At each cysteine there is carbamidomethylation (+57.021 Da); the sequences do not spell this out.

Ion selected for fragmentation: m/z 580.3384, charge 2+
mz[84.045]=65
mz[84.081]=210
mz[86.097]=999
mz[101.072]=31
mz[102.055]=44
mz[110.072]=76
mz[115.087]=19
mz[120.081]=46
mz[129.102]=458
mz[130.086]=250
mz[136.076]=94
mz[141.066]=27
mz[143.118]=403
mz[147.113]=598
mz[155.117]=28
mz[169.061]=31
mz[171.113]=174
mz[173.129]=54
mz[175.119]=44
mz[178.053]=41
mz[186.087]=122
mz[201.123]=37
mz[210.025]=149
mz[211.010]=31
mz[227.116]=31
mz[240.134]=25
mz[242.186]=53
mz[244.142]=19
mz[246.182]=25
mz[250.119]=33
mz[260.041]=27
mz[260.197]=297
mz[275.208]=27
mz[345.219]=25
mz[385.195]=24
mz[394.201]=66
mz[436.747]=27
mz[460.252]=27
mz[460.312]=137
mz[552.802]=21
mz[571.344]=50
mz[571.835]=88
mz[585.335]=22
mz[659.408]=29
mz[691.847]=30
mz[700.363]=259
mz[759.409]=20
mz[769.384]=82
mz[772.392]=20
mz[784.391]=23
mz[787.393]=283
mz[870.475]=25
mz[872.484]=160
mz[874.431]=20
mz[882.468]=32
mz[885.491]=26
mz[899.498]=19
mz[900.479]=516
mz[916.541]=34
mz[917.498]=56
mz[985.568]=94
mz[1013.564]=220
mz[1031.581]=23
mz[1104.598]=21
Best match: SREVIDSIIK - 99%
Molecular formula: C50H90N14O17; Error: +1.2 ppm; Share of listed intensity explained: 72%; Bonds covered: 6 of 9; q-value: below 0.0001; Protein match: Histidine ammonia-lyase (HAL, P42357); Residues: 149-158; Observed mass: 1158.662 Da; Order not shown by the fragments: S1-R2, E3-I5
Ions assigned:
mz,ion
147.113,y1
260.197,y2
460.312,y4
916.541,y8
244.142,b2
585.335,b5
700.363,b6
787.393,b7
394.201,b7^2
900.479,b8
1013.564,b9
129.102,y1-H2O
130.086,y1-NH3
242.186,y2-H2O
227.116,b2-NH3
769.384,b7-H2O
385.195,b7-H2O^2
882.468,b8-H2O
872.484,a8
985.568,a9
173.129,internal SI-CO
201.123,internal SI
84.045,Imm-E-H2O
84.081,Imm-K-NH3
86.097,Imm-L/I
102.055,Imm-E

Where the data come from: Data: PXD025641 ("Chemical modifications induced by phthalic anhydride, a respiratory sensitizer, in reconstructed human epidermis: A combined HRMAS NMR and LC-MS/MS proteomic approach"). Species sampled: Homo sapiens. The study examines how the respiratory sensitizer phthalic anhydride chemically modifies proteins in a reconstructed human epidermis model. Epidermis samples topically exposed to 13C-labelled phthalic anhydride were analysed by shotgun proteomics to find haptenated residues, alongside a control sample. Sample conditions: material: reconstructed human epidermis. Proteolysis: trypsin. The experiment used Q Exactive HF as its mass spectrometer.